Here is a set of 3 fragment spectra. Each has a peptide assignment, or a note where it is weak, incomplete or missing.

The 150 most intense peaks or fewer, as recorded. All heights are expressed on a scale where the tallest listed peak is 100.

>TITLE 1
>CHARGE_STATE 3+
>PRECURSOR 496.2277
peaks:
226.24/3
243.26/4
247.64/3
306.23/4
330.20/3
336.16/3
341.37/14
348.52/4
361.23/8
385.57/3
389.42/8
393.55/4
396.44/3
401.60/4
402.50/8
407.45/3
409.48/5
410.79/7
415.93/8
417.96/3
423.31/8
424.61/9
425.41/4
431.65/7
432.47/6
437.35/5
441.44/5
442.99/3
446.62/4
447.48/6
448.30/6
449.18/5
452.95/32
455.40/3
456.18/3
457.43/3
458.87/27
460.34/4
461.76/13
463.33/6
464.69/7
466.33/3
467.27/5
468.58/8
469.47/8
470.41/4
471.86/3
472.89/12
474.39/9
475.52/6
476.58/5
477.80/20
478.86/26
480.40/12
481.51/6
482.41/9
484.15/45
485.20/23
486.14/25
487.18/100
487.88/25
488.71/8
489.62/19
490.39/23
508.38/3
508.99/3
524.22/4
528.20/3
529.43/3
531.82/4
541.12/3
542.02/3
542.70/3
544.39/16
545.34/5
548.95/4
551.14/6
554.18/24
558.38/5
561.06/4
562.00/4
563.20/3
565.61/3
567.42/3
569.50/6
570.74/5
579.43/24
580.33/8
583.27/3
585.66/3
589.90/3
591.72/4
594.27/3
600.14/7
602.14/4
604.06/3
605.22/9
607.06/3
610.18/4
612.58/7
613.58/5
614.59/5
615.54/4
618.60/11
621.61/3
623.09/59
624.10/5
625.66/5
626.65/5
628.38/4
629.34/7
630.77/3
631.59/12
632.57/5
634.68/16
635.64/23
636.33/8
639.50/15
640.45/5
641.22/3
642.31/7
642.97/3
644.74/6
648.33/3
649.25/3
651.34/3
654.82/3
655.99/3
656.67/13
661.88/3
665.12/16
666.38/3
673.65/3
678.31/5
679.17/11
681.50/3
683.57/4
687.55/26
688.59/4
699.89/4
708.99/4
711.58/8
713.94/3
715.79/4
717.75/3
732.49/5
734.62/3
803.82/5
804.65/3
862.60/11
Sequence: [+42.0106]-AESGRPAHGDYER
Confidence: 85%
Chemical formula: C61H91N21O23 | Bonds covered: 6 of 12 | Measured neutral mass: 1485.661 Da
Assignments: 623.09 y11^2, 458.87 y12^3, 687.55 y12^2, 579.43 y10^2, 490.39 precursor-H2O^3, 656.67 b12^2, 472.89 y8^2, 424.61 b8^2 or y7^2, 467.27 y3, 330.20 b3

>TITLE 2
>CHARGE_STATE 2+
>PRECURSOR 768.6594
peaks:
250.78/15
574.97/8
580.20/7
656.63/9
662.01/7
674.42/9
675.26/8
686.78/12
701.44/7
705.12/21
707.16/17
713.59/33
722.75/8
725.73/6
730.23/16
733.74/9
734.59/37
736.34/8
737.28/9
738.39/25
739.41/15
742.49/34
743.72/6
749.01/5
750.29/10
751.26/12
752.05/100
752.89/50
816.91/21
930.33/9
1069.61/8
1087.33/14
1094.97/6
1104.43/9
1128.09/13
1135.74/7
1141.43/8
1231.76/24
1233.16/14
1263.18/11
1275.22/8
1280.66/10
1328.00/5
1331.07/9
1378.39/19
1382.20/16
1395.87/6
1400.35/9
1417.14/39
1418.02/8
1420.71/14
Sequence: no reliable match
Measured neutral mass: 1535.304 Da

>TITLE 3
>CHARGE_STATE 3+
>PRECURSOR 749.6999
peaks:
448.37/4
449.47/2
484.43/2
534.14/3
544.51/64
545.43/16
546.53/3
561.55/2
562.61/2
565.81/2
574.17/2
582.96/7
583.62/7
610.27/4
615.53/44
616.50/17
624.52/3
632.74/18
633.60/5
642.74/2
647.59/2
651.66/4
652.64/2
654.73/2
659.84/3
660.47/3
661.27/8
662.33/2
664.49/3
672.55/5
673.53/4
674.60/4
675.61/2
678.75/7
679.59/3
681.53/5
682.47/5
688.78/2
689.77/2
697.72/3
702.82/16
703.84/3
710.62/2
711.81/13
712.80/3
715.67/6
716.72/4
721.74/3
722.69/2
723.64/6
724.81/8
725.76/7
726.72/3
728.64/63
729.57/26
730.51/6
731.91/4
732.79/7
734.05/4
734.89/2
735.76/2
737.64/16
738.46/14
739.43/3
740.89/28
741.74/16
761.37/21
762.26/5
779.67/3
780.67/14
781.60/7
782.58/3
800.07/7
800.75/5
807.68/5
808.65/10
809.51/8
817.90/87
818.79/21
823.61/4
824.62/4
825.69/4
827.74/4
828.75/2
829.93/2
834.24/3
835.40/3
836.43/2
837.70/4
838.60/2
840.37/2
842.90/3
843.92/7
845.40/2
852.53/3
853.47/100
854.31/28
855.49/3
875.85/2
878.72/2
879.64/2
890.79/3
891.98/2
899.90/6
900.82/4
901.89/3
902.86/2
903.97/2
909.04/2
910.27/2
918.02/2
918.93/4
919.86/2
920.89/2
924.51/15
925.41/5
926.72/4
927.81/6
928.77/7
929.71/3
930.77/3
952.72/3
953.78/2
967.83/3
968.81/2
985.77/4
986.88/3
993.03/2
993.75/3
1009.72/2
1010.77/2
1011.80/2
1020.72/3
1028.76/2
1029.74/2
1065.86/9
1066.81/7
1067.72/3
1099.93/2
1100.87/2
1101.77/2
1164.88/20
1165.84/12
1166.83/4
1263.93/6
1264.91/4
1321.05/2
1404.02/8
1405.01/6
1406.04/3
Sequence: unidentified
Measured neutral mass: 2246.078 Da

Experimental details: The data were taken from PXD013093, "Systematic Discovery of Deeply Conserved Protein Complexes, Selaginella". The specimen is from Selaginella moellendorffii. Digest: trypsin. For these measurements the instrument was Orbitrap Fusion Lumos. Fragment tolerance: 0.5 m/z.